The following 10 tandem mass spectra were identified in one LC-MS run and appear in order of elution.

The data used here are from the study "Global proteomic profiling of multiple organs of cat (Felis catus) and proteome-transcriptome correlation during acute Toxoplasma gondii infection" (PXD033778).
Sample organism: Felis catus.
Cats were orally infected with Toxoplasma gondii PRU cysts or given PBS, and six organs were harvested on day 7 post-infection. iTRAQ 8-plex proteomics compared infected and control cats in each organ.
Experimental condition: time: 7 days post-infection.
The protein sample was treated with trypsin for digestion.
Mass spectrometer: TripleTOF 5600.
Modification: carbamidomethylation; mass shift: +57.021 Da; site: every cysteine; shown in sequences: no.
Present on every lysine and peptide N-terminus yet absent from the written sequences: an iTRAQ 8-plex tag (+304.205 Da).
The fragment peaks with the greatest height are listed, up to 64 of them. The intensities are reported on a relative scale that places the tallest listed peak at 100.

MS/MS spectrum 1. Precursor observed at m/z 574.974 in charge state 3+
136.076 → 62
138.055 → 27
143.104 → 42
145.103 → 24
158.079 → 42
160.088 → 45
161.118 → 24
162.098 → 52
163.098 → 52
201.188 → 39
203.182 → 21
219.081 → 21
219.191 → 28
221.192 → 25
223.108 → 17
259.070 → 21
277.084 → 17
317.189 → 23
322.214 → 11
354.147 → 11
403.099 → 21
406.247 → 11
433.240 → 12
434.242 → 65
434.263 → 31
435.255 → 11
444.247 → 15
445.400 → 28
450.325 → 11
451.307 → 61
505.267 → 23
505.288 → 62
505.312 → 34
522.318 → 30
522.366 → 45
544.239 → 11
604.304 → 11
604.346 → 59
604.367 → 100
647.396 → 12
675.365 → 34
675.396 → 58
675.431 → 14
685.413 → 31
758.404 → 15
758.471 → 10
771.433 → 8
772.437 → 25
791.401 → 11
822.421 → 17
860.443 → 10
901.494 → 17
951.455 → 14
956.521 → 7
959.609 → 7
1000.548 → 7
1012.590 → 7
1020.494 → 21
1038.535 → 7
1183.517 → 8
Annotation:
451.307 → y1 +K
685.413 → y3 +YA
772.437 → y4 +S
901.494 → y5 +E
434.263 → b1 +E
505.288 → b2 +A
604.367 → b3 +V
675.396 → b4 +A
822.421 → b5 +M(ox)
951.455 → b6 +E
1020.494 → b7-H2O
647.396 → a4
136.076 → imm Y
Proposed sequence: EAVAM(ox)ESYAK
Reliability: very strong
Molecular formula: C61[13C]14H123N17[15N]2O24S; Bond coverage: 8 of 9; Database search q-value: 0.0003; Protein's organism: Felis catus; Residues the ladder does not order: Y8-A9

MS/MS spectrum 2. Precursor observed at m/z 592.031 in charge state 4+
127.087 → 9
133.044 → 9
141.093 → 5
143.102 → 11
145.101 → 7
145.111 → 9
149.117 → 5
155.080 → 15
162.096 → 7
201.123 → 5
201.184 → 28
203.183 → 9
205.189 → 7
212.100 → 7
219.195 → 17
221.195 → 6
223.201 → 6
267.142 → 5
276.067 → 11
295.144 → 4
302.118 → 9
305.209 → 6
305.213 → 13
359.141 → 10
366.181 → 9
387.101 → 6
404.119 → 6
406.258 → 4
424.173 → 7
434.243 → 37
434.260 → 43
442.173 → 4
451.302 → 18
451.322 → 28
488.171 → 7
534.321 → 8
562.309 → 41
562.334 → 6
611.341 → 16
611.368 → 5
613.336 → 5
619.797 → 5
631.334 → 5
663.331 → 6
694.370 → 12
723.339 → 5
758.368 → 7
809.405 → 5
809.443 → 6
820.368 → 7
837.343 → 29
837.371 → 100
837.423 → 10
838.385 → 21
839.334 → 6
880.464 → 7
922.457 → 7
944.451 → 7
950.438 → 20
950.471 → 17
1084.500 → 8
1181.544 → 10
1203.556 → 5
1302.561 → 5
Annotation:
451.322 → y1 +K
611.341 → y2 +C
944.451 → y5 +ADM(ox)
1302.561 → y9
434.260 → b1 +E
562.309 → b2 +Q
837.371 → b4 +CD
950.471 → b5 +L
406.258 → a1
534.321 → a2
922.457 → a5
302.118 → internal PGM(ox)
359.141 → internal GPGM(ox)
133.044 → imm C(cam)
305.213 → intact tag
Proposed sequence: EQCDLLGPGM(ox)ADM(ox)CK
Reliability: very strong
Molecular formula: C82[13C]14H161N25[15N]2O33S4; Bond coverage: 8 of 14; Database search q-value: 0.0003; Protein's organism: Felis catus; Residues the ladder does not order: C3-D4, G7-M10, A11-M13

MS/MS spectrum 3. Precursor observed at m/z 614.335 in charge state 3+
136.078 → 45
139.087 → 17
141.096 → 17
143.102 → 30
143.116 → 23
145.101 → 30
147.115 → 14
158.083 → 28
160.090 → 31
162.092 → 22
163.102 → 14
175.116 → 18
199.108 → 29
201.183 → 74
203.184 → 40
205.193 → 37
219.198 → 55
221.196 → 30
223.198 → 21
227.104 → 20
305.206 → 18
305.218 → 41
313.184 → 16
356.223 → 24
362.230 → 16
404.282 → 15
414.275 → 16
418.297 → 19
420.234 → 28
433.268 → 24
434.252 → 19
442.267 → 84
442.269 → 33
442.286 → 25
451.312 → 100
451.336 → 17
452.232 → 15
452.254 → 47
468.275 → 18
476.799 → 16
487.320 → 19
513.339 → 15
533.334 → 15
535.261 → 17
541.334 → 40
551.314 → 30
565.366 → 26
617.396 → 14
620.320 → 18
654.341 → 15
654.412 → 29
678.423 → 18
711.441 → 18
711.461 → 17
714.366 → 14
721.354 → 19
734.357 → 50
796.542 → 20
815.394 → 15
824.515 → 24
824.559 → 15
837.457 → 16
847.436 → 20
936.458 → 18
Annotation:
451.312 → y1 +K
452.254 → b1 +M(ox)
551.314 → b2 +V
714.366 → b3 +Y
487.320 → b2-CH4SO
136.078 → imm Y
Proposed sequence: M(ox)VYTPESVYK
Reliability: strong
Molecular formula: C70[13C]14H133N17[15N]2O24S; Bond coverage: 4 of 9; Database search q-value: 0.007; Protein's organism: Felis catus; Residues the ladder does not order: T4-Y9

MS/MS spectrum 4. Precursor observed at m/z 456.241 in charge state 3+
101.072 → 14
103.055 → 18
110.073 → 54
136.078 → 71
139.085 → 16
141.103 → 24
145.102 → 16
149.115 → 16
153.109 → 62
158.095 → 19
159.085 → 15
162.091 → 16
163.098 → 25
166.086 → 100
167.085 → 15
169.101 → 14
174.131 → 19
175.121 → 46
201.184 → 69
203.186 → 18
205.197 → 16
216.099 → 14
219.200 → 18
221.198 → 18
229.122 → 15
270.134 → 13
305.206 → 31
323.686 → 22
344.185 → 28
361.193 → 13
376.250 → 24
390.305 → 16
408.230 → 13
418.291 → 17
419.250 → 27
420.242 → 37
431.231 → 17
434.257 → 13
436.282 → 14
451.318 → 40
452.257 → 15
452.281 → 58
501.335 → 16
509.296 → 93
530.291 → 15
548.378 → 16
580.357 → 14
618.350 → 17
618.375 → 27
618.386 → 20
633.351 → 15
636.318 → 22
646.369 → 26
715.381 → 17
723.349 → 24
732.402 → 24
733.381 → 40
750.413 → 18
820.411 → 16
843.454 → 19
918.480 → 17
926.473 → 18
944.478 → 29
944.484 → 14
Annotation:
175.121 → y1 +R
361.193 → y2 +W
636.318 → y4 +FQ
723.349 → y5 +S
820.411 → y6 +P
419.250 → b1 +N
530.291 → b2-NH3
Proposed sequence: NQPSFQWR
Reliability: strong
Molecular formula: C55[13C]7H91N18[15N]O16; Bond coverage: 6 of 7; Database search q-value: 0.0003; Protein's organism: Felis catus; Residues the ladder does not order: F5-Q6

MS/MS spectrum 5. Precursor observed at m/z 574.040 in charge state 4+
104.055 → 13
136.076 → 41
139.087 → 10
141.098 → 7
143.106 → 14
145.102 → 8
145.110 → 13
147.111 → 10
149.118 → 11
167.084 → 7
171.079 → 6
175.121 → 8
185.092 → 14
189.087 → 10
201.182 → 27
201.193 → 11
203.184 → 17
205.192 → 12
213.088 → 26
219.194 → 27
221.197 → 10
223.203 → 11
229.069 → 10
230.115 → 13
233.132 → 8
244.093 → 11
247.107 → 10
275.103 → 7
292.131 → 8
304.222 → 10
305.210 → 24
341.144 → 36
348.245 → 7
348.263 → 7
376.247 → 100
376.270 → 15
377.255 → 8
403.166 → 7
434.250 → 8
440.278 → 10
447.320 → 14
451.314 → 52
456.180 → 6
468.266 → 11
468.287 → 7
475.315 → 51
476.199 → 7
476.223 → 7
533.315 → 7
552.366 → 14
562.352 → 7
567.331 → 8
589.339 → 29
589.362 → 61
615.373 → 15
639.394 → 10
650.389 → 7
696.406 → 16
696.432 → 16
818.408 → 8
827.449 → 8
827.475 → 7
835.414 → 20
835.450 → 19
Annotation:
451.314 → y1 +K
552.366 → y2 +T
639.394 → y3 +S
696.432 → y4 +G
827.449 → y5 +M
376.247 → b1 +A
475.315 → b2 +V
589.362 → b3 +N
835.414 → b5 +MD
818.408 → b5-NH3
447.320 → a2
341.144 → internal PDQ
104.055 → imm M
136.076 → imm Y
305.210 → intact tag
Proposed sequence: AVNMDPDQYQMGSTK
Reliability: very strong
Molecular formula: C83[13C]14H157N25[15N]2O32S2; Bond coverage: 9 of 14; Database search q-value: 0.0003; Protein's organism: Felis catus; Residues the ladder does not order: M4-D5, P6-Q10

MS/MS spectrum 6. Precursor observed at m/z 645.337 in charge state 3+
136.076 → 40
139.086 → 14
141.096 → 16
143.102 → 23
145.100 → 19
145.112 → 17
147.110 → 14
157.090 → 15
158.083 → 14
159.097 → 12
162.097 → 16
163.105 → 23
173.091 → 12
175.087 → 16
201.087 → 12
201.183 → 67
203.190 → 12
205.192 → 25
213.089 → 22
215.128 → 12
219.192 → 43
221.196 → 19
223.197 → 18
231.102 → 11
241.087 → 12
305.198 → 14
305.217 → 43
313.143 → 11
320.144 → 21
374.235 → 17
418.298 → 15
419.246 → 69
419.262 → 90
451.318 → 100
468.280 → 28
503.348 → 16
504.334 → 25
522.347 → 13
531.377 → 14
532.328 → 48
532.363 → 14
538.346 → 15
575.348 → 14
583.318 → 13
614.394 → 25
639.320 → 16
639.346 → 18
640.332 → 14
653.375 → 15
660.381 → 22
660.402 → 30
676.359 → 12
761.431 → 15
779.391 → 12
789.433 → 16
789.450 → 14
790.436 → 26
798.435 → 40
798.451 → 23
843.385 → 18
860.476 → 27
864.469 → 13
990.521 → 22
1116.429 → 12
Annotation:
451.318 → y1 +K
538.346 → y2 +S
653.375 → y3 +D
468.280 → b1 +Y
639.346 → b3 +GN
843.385 → b5 +M(ox)G
864.469 → y5-NH3
136.076 → imm Y
Proposed sequence: YGNM(ox)GLPDIDSK
Reliability: very strong
Molecular formula: C70[13C]14H136N20[15N]2O27S; Bond coverage: 6 of 11; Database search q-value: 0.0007; Protein's organism: Felis catus; Residues the ladder does not order: G2-N3, M4-G5, L6-I9

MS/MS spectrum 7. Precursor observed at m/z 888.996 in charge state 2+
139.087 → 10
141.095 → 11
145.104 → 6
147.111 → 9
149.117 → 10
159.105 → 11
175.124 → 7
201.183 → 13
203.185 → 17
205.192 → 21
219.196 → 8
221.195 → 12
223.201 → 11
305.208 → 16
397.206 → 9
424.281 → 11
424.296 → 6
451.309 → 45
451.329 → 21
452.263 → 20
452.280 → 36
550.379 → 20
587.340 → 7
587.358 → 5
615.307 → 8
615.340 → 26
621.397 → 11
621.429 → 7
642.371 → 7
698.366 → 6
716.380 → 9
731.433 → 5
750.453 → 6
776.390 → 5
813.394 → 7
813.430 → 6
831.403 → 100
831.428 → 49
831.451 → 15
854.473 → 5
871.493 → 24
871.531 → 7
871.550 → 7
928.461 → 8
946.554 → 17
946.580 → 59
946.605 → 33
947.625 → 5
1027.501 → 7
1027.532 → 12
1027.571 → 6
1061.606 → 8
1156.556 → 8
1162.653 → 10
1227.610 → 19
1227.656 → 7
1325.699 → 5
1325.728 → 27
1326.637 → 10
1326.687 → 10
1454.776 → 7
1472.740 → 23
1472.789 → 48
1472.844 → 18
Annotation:
451.309 → y1 +K
550.379 → y2 +V
621.429 → y3 +A
750.453 → y4 +E
946.580 → y6 +PV
1061.606 → y7 +D
1162.653 → y8 +T
1325.728 → y9 +Y
452.280 → b1 +F
615.340 → b2 +Y
716.380 → b3 +T
831.428 → b4 +D
928.461 → b5 +P
1027.532 → b6 +V
1156.556 → b7 +E
1227.610 → b8 +A
1326.687 → b9 +V
698.366 → b3-H2O
813.394 → b4-H2O
424.281 → a1
587.358 → a2
397.206 → internal PVEA
305.208 → intact tag
Proposed sequence: FYTDPVEAVK
Reliability: very strong
Molecular formula: C69[13C]14H129N17[15N]2O23; Bond coverage: 9 of 9; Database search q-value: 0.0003; Protein's organism: Felis catus; Residues the ladder does not order: none

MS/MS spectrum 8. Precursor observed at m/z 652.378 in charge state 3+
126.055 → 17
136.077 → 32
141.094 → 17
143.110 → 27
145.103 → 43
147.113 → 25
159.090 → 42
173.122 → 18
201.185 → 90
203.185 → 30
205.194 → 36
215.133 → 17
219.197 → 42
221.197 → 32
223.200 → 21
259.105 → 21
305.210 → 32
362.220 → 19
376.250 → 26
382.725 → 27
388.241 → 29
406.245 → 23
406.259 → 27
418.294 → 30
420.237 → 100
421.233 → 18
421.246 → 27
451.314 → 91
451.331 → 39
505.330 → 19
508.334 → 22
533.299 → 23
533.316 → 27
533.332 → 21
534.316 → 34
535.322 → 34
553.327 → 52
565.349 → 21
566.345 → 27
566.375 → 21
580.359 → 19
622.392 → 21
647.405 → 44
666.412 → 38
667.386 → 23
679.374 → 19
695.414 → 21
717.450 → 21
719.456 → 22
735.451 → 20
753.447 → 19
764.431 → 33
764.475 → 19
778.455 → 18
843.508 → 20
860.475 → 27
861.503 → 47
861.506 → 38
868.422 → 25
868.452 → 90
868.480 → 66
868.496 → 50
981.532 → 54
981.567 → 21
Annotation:
451.314 → y1 +K
566.345 → y2 +D
667.386 → y3 +T
764.431 → y4 +P
382.725 → y4++
861.503 → y5 +P
406.259 → b1 +T
553.327 → b2 +F
666.412 → b3 +I
753.447 → b4 +S
868.480 → b5 +D
981.567 → b6 +L
535.322 → b2-H2O
305.210 → intact tag
Proposed sequence: TFISDLLPPTDK
Reliability: very strong
Molecular formula: C76[13C]14H147N19[15N]2O26; Bond coverage: 11 of 11; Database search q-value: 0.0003; Protein's organism: Felis catus; Residues the ladder does not order: none

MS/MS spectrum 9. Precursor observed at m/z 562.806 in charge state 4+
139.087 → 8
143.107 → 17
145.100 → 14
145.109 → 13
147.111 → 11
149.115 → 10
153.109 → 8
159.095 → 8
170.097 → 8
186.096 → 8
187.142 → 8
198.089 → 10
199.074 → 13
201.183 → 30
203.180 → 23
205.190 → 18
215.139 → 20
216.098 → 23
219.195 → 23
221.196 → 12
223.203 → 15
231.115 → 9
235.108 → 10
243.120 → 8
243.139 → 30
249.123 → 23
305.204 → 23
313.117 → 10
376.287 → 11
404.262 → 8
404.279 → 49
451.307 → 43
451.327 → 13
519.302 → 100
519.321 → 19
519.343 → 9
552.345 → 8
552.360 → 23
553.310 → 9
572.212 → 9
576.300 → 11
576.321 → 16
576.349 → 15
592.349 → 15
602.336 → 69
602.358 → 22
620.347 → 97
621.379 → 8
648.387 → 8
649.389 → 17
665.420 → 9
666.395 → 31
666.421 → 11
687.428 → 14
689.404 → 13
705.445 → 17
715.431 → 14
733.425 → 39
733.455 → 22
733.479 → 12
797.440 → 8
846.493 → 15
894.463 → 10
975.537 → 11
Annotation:
552.360 → y2 +TK
666.395 → y3 +N
797.440 → y4 +M
404.279 → b1 +V
519.302 → b2 +D
620.347 → b3 +T
733.425 → b4 +I
648.387 → y3-H2O
894.463 → y5-NH3
602.336 → b3-H2O
376.287 → a1
592.349 → a3
Proposed sequence: VDTILEFSQNMNTK
Reliability: strong
Molecular formula: C84[13C]14H162N24[15N]2O31S; Bond coverage: 7 of 13; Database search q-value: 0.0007; Protein's organism: Felis catus; Residues the ladder does not order: L5-N10, T13-K14

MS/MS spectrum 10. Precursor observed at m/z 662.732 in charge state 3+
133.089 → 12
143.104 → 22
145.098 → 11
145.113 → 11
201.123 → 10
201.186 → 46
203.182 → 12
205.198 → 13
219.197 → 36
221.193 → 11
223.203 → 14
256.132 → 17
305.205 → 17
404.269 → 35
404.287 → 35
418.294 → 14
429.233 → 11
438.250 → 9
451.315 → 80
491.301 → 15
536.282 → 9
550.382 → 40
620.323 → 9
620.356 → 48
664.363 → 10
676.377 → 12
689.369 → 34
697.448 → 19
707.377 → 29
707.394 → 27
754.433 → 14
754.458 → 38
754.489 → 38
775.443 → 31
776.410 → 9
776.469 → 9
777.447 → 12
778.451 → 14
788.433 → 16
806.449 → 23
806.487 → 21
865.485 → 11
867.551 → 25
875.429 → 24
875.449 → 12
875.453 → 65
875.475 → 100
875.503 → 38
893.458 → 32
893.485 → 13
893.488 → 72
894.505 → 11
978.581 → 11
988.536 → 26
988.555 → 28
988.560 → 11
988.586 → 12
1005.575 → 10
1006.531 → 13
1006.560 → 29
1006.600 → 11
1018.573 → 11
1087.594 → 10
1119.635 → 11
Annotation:
451.315 → y1 +K
550.382 → y2 +V
697.448 → y3 +F
754.489 → y4 +G
867.551 → y5 +L
404.287 → b1 +V
491.301 → b2 +S
620.356 → b3 +E
707.394 → b4 +S
806.449 → b5 +V
893.488 → b6 +S
1006.560 → b7 +L
1119.635 → b8 +I
689.369 → b4-H2O
788.433 → b5-H2O
875.475 → b6-H2O
988.560 → b7-H2O
778.451 → a5
865.485 → a6
201.123 → internal SL
Proposed sequence: VSESVSLILGFVK
Reliability: very strong
Molecular formula: C78[13C]14H156N20[15N]2O25; Bond coverage: 12 of 12; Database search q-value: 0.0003; Protein's organism: Felis catus; Residues the ladder does not order: none